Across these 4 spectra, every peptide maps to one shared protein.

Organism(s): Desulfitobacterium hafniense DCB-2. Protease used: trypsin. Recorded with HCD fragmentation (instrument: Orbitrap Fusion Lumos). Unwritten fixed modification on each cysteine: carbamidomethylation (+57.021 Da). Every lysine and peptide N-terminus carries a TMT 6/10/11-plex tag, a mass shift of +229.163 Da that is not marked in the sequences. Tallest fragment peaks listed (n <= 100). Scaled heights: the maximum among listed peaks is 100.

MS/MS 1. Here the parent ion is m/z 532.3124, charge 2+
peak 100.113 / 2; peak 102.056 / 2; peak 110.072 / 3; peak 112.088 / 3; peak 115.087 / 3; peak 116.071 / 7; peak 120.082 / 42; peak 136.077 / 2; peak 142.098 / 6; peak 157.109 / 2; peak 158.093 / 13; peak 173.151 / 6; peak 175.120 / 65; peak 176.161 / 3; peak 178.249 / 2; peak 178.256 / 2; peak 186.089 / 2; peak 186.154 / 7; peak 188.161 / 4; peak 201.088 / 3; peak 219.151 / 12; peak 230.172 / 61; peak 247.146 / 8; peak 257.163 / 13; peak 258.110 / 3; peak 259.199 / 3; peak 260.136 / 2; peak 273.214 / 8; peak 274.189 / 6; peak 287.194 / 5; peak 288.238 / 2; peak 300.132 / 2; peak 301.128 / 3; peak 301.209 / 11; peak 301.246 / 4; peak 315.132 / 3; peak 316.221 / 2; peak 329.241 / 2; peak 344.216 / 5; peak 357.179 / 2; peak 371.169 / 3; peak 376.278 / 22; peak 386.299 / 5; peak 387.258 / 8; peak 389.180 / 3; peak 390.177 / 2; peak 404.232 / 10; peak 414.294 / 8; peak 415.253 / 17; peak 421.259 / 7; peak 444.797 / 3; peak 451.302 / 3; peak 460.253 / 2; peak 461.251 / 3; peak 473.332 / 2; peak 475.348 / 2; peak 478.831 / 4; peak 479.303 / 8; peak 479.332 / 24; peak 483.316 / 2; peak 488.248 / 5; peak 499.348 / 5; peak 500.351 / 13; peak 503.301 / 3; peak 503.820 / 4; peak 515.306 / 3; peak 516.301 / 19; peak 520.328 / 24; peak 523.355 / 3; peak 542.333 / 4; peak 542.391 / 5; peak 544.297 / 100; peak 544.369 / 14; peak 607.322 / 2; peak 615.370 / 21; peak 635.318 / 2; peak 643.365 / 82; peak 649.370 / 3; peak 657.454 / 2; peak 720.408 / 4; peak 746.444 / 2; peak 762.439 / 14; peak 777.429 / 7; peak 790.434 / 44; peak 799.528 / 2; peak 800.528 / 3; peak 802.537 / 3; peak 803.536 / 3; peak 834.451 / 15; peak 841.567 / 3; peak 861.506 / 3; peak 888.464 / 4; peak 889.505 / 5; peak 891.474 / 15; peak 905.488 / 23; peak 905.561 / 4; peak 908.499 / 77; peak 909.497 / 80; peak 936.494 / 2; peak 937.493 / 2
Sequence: GGAQ[+0.9840]VFVR
Assignment confidence: 99%
Lower-ranked matches: -
Fragment ions:
- Imm-R-NH3, 112.088
- Imm-F, 120.082
- y1-H2O, 157.109
- y1-NH3, 158.093
- y1, 175.120
- internal-AQ[+0.9840], 201.088
- internal-VF-CO, 219.151
- tag ion, 230.172
- internal-VF, 247.146
- y2-NH3, 257.163
- internal-GAQ[+0.9840], 258.110
- a1, 259.199
- y2, 274.189
- b1, 287.194
- a2, 316.221
- b2, 344.216
- internal-GAQ[+0.9840]V, 357.179
- a3, 387.258
- y3-NH3, 404.232
- b3, 415.253
- y3, 421.259
- y4-NH3, 503.301
- a4, 516.301
- y4, 520.328
- b4, 544.297
- a5, 615.370
- b5, 643.365
- y5, 649.370
- y6, 720.408
- a6, 762.439
- y7, 777.429
- b6, 790.434
- a7, 861.506
- b7, 889.505

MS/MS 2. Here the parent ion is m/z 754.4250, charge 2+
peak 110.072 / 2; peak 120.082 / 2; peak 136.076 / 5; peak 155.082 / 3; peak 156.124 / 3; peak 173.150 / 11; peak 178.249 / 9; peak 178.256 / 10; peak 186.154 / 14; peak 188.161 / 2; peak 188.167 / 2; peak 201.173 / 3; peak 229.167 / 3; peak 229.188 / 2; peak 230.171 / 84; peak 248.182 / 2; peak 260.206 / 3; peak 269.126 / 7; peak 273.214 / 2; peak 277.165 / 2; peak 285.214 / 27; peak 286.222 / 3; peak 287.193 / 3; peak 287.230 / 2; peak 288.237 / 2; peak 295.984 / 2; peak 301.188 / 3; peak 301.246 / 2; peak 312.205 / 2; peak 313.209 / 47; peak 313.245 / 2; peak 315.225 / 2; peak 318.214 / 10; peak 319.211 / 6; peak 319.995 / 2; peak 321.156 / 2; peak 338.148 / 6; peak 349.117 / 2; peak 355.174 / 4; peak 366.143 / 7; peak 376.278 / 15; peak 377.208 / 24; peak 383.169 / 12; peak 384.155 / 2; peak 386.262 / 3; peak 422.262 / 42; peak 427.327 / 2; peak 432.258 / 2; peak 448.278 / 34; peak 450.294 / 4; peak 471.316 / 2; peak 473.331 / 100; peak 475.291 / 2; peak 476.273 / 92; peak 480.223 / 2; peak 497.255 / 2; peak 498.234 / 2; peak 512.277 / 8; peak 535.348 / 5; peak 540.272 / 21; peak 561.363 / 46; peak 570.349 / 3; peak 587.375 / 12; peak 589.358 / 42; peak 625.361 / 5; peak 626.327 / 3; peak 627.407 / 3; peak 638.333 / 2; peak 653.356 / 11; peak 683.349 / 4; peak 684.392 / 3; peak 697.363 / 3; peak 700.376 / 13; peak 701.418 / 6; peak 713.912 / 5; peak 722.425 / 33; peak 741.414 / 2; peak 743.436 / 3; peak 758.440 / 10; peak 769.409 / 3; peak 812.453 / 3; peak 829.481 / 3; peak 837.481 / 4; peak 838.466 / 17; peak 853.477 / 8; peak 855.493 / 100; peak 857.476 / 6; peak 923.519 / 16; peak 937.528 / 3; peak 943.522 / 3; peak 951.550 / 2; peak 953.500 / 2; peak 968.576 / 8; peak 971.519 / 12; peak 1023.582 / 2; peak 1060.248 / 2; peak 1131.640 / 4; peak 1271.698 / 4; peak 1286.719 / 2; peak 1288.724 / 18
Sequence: M[+15.9949]YIPGNNPK
Assignment confidence: 99%
Lower-ranked matches: -
Fragment ions:
- Imm-Y, 136.076
- internal-PG, 155.082
- tag ion, 230.171
- internal-PGN, 269.126
- y1, 376.278
- b1, 377.208
- internal-PGNN, 383.169
- y2, 473.331
- b2-CH4SO, 476.273
- internal-PGNNP, 480.223
- a2, 512.277
- b2, 540.272
- y3-NH3, 570.349
- y3, 587.375
- b3-CH4SO, 589.358
- a3, 625.361
- b3, 653.356
- y4-NH3, 684.392
- y4, 701.418
- parent-CH4SO^2, 722.425
- y5-NH3, 741.414
- b5-CH4SO, 743.436
- y5, 758.440
- y6-NH3, 838.466
- y6, 855.493
- b6-CH4SO, 857.476
- y7-NH3, 951.550
- y7, 968.576
- b7-CH4SO, 971.519
- y8, 1131.640

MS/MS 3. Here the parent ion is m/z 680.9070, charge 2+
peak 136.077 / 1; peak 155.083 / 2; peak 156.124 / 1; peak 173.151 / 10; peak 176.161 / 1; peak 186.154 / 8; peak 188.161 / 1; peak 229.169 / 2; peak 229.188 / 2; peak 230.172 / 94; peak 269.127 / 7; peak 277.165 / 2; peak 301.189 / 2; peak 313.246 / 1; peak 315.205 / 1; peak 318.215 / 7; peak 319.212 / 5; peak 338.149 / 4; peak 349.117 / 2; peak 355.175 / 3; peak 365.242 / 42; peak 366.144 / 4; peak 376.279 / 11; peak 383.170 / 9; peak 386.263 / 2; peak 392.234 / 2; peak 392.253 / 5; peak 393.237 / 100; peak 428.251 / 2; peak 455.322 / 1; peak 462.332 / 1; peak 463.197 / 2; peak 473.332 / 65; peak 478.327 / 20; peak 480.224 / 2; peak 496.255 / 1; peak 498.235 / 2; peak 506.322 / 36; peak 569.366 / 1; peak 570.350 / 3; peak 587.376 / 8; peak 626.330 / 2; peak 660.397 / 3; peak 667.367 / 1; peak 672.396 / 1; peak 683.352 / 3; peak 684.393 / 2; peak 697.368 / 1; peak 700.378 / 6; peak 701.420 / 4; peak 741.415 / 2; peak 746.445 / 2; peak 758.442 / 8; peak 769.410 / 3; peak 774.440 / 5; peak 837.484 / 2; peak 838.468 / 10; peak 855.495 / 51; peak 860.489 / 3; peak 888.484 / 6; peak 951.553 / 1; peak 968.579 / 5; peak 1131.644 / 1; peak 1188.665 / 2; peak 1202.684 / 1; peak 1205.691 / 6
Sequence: YIPGNNPK
Assignment confidence: 99%
Lower-ranked matches: -
Fragment ions:
- Imm-Y, 136.077
- internal-PG, 155.083
- tag ion, 230.172
- internal-PGN, 269.127
- a1, 365.242
- y1, 376.279
- internal-PGNN, 383.170
- b1, 393.237
- y6^2, 428.251
- y2-H2O, 455.322
- y2, 473.332
- a2, 478.327
- internal-PGNNP, 480.224
- b2, 506.322
- y3-H2O, 569.366
- y3-NH3, 570.350
- y3, 587.376
- b4, 660.397
- parent-NH3^2, 672.396
- y4-NH3, 684.393
- y4, 701.420
- y5-NH3, 741.415
- a5, 746.445
- y5, 758.442
- b5, 774.440
- y6-NH3, 838.468
- y6, 855.495
- a6, 860.489
- b6, 888.484
- y7-NH3, 951.553
- y7, 968.579

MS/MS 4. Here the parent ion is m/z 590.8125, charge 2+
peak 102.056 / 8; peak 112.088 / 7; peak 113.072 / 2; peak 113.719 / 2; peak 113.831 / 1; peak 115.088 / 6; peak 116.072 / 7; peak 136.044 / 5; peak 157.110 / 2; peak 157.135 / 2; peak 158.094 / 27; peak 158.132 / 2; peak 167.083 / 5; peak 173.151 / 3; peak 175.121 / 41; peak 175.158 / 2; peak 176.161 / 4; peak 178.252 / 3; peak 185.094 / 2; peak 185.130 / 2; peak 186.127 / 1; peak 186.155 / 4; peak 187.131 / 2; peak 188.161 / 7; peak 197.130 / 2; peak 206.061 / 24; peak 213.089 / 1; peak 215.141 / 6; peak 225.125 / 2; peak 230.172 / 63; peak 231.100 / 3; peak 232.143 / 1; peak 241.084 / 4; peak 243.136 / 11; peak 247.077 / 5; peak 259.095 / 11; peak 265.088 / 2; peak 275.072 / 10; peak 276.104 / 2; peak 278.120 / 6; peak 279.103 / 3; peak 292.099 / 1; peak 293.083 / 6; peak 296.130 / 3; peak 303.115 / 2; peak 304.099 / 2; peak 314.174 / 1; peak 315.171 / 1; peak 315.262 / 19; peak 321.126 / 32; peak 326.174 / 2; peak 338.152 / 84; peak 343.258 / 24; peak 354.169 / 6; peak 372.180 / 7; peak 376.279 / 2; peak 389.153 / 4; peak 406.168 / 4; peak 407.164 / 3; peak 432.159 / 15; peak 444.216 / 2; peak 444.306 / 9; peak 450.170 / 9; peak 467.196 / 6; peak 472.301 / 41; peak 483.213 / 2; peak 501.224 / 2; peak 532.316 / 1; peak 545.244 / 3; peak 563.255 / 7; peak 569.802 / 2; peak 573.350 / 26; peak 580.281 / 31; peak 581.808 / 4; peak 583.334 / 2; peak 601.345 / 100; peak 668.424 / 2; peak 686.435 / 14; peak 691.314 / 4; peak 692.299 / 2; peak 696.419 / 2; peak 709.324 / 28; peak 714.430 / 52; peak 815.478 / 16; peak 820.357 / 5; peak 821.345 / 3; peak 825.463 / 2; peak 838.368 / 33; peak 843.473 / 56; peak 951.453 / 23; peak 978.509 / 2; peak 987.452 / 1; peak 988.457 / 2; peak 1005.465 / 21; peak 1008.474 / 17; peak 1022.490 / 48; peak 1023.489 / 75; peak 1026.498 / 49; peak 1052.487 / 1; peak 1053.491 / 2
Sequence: LEELEM[+31.9898]R
Assignment confidence: 90%
Lower-ranked matches: -
Fragment ions:
- Imm-E, 102.056
- Imm-R-NH3, 112.088
- y1-H2O, 157.110
- y1-NH3, 158.094
- y1, 175.121
- internal-EL-CO, 215.141
- internal-EL-H2O, 225.125
- tag ion, 230.172
- internal-EE-CO, 231.100
- internal-EE-H2O, 241.084
- internal-EL, 243.136
- internal-EE, 259.095
- internal-EM[+31.9898]-CO, 265.088
- internal-EM[+31.9898]-H2O, 275.072
- internal-EM[+31.9898], 293.083
- a1, 315.262
- y2-NH3, 321.126
- y2, 338.152
- b1, 343.258
- internal-EEL-H2O, 354.169
- internal-EEL, 372.180
- internal-LEM[+31.9898], 406.168
- a2, 444.306
- y3-NH3, 450.170
- y3, 467.196
- b2, 472.301
- internal-EELE, 501.224
- y4-NH3, 563.255
- a3, 573.350
- y4, 580.281
- parent-H2O^2, 581.808
- b3-H2O, 583.334
- b3, 601.345
- a4, 686.435
- y5-H2O, 691.314
- y5-NH3, 692.299
- b4-H2O, 696.419
- y5, 709.324
- b4, 714.430
- a5, 815.478
- y6-H2O, 820.357
- y6-NH3, 821.345
- b5-H2O, 825.463
- y6, 838.368
- b5, 843.473

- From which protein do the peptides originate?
  Citryl-CoA lyase (Dhaf_3086, B8G048).

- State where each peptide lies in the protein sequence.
  MYIPGNNPK (8-16), YIPGNNPK (9-16), GGAQVFVR (59-66), LEELEMR (108-114).

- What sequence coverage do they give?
  Of 295 residues, they cover 24 (8%).